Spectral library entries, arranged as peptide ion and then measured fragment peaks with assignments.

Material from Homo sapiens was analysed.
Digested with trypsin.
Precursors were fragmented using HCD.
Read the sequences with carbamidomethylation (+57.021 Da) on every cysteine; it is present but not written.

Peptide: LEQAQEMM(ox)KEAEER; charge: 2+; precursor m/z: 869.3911
175.119	13	y1
200.103	5	internal-QA
215.139	8	a2
240.097	4	internal-EQ-H2O
243.134	10	b2
258.108	5	internal-EQ
304.161	24	y2
311.134	6	internal-EQA-H2O
329.146	2	internal-EQA
357.140	2	?
371.192	19	b3
433.206	7	y3
440.178	4	?
442.230	9	b4
504.240	16	y4
553.266	2	b5-NH3
570.286	2	b5
608.266	2	?
633.283	13	y5
639.776	2	y10-H2O++
640.265	4	y10-NH3++
648.777	2	y10++
652.800	2	?
684.298	10	y11++
699.332	7	b6
707.326	6	?
707.817	17	?
716.332	12	y12-CH4SO++
730.818	2	?
731.310	4	?
739.322	7	y12-H2O++
739.815	19	y12-NH3++
748.325	21	y12++
761.376	9	y6
771.845	2	?
780.850	5	y13-CH4SO++
781.351	6	y13-CH4SO++ iso1
803.843	2	y13-H2O++
812.848	11	y13++
819.382	2	?
828.386	5	?
828.885	8	?
830.361	2	b7
837.393	100	prec-CH4SO++
844.416	8	y7-CH4SO
846.320	16	?
852.366	4	?
860.376	5	prec-H2O++
860.884	15	prec-NH3++
861.874	4	?
908.410	8	y7
975.450	13	y8-CH4SO
977.424	2	?
1039.454	15	y8
1104.498	12	y9-CH4SO
1168.493	14	y9
1170.528	2	?
1232.546	9	?
1234.547	5	b10
1279.520	4	y10-NH3
1296.556	12	y10
1303.595	7	y11-CH4SO
1367.597	10	y11
1434.622	4	b12
How sure: near certain

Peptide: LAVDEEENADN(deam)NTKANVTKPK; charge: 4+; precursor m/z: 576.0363
101.071	9	?
102.055	49	E immonium
110.071	14	?
112.087	5	?
115.087	8	?
120.081	30	?
129.102	100	y1-H2O
130.087	16	y1-NH3
136.075	25	?
143.118	19	internal-AV-CO
147.113	30	y1
157.133	40	a2
158.092	9	?
171.113	9	internal-AV
173.128	5	?
175.119	20	?
185.128	49	b2
185.165	9	?
187.108	9	internal-VD-CO
197.129	8	?
199.071	5	?
210.025	25	?
215.103	11	internal-VD
215.139	9	?
217.082	11	internal-DE-CO
226.082	11	?
226.118	7	?
226.155	25	y2-H2O
230.150	11	internal-TK
241.081	9	internal-EE-H2O
244.165	89	y2
245.076	15	internal-DE
259.092	5	internal-EE
284.198	5	b3
355.070	9	?
355.948	9	?
374.119	5	internal-DEE
399.222	8	b4
439.716	15	?
473.308	10	y4
493.801	10	y9++
496.256	5	?
496.755	8	?
528.262	8	b5
543.281	10	?
550.823	23	y10++
558.239	9	?
566.768	5	?
599.335	5	y11-H2O++
599.832	8	?
608.338	53	y11++
639.300	9	b6-H2O
643.292	20	?
644.287	7	?
657.320	12	?
665.852	42	y12++
701.366	20	y13++
728.377	9	?
729.384	9	?
757.449	13	y7
758.372	14	?
758.891	5	?
786.351	10	b7
814.401	8	y15-NH3++
How sure: very likely
Other possibilities: LAVDEEENADNN(deam)TKANVTKPK (long shot)

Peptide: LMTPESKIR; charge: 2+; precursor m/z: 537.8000
124.113	2	?
129.102	2	?
136.830	1	?
149.045	3	?
158.461	1	?
167.056	10	?
168.055	2	?
169.055	1	?
169.134	35	?
171.113	1	internal-TP-CO
175.119	6	y1
181.099	1	internal-TP-H2O
199.108	2	internal-TP
205.100	2	internal-MT-CO
214.977	1	?
217.118	3	?
217.137	46	a2
223.064	2	?
227.102	3	internal-PE
230.085	1	?
233.096	4	internal-MT
239.095	2	?
245.132	44	b2
251.143	2	?
266.125	1	?
281.053	3	?
282.680	2	?
288.203	2	y2
299.062	43	?
301.060	26	?
310.142	2	?
345.976	3	?
346.179	10	b3
346.971	2	?
356.210	2	y6-H2O++
359.030	4	?
360.029	3	?
365.217	43	y6++
393.727	3	?
398.222	2	?
406.734	14	y7-H2O++
415.037	4	?
415.741	36	y7++
416.036	15	?
425.060	2	?
452.882	3	?
472.257	8	y8-H2O++
495.205	3	?
503.332	20	y4
504.109	3	?
505.106	4	?
506.195	10	?
528.797	9	prec-H2O++
584.453	2	?
632.373	16	y5
709.660	2	?
729.427	100	y6
786.450	10	?
788.417	2	?
830.329	3	?
830.475	53	y7
961.513	15	y8
968.422	2	?
1080.054	2	?
How sure: very likely

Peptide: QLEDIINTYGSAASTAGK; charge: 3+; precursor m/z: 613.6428
119.049	4	?
129.102	6	y1-H2O
136.076	69	Y immonium
147.113	4	y1
171.076	4	?
188.103	5	internal-NT-CO
197.128	17	?
198.087	13	internal-NT-H2O
201.123	5	internal-DI-CO
204.134	9	y2
214.155	9	a2
216.098	10	internal-NT
225.123	9	b2-NH3
228.134	5	internal-IN
229.118	4	internal-DI
237.123	10	internal-TY-CO
242.149	8	b2
245.076	10	internal-ED
265.118	3	internal-TY
275.171	12	y3
333.155	4	?
354.165	5	b3-NH3
358.161	8	internal-LED
371.193	3	b3
376.219	11	y4
446.232	4	?
455.237	8	?
463.251	20	y5
468.208	14	b4-H2O
469.194	16	b4-NH3
471.249	5	?
486.219	13	b4
510.232	4	?
513.765	4	?
528.242	4	?
534.288	28	y6
554.282	9	?
555.269	7	y12-H2O++
571.309	7	a5
581.292	18	b5-H2O
582.283	13	?
583.277	3	?
599.303	24	b5
605.326	18	y7
692.356	21	y8
694.376	12	b6-H2O
695.370	9	?
712.387	11	b6
713.380	7	?
731.366	8	y9-H2O
749.378	100	y9
808.421	5	b7-H2O
809.410	5	b7-NH3
826.427	6	b7
891.453	4	?
892.447	4	?
894.428	4	y10-H2O
909.468	9	b8-H2O
910.458	9	b8-NH3
912.441	24	y10
927.477	6	b8
1013.485	8	y11
1109.522	6	y12-H2O
1127.533	4	y12
How sure: near certain